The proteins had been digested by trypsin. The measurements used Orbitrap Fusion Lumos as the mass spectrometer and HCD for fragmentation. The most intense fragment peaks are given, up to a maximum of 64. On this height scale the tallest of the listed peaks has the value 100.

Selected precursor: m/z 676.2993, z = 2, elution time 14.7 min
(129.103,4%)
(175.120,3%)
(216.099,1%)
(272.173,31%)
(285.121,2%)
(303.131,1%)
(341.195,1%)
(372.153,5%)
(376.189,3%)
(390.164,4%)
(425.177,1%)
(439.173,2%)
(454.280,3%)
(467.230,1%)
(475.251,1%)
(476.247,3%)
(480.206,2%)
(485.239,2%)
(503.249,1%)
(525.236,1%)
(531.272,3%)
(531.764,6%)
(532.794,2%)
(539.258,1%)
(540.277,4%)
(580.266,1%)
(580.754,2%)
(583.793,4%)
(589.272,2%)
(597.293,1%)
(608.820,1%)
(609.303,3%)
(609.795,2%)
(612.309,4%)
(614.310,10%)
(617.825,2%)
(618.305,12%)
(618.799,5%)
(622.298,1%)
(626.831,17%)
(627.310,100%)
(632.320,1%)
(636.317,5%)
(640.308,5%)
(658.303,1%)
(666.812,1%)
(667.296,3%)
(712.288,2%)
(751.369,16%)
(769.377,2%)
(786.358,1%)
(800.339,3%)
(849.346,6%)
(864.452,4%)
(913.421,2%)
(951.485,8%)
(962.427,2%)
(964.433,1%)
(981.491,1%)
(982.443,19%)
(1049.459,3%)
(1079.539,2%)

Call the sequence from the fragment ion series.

Precursor m/z = 676.2993, charge = 2+, neutral mass = 1350.584 Da.

y series, C-terminal residue first, counted from water plus a proton (19.018):
y1 175.120: +156.102 = R
y2 272.173: +97.053 = P
y3 439.173: +167.000 = S(+79.97)
y5 712.288: +273.115 = a gap that may be C(+57.02) + L/I, or S + W (this step gives no order)
y6 849.346: +137.058 = H
y7 962.427: +113.081 = L/I
y8 1049.459: +87.032 = S
What is left from the last y ion to MH+: 302.13 = an open gap

b ions: N-terminus first, starting mass one proton (1.007):
b(n) 303.131: +302.124 = an open gap
b(n) 390.164: +87.033 = S
b(n) 503.249: +113.085 = L/I
b(n) 640.308: +137.059 = H
b(n) 800.339: +160.031 = C(+57.02)
b(n) 913.421: +113.082 = L/I
Whole peptide (MH+, less water) minus the last b ion: 420.16 = an open gap

These steps get as far as [302.124]SLHC(cam)LS(ph)PR, leaving the gaps open. Mass does not tell L from I, so L stands for either.

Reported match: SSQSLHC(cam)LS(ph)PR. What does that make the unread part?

302.124: SSQ, 302.123 by calculation
Calculated mass 1350.575 Da; observed 1350.584 Da.

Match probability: 99%
Peaks accounted for:
175.120 → y1
216.099 → internal SQ
272.173 → y2
285.121 → b3-H2O
303.131 → b3
341.195 → y3-H3PO4
372.153 → b4-H2O
376.189 → y6-H3PO4 2+
390.164 → b4
425.177 → y6 2+
439.173 → y3
454.280 → y4-H3PO4
475.251 → a5
476.247 → y8-H3PO4 2+
485.239 → b5-H2O
503.249 → b5
525.236 → y8 2+
540.277 → y9-H3PO4 2+
580.266 → y9-H2O 2+
580.754 → y9-NH3 2+
583.793 → y10-H3PO4 2+
589.272 → y9 2+
612.309 → a6
614.310 → y5-H3PO4
622.298 → b6-H2O
627.310 → p-H3PO4 2+
640.308 → b6
667.296 → p-H2O 2+
712.288 → y5
751.369 → y6-H3PO4
800.339 → b7
849.346 → y6
864.452 → y7-H3PO4
913.421 → b8
951.485 → y8-H3PO4
962.427 → y7
982.443 → b9-H3PO4
1049.459 → y8
1079.539 → y9-H3PO4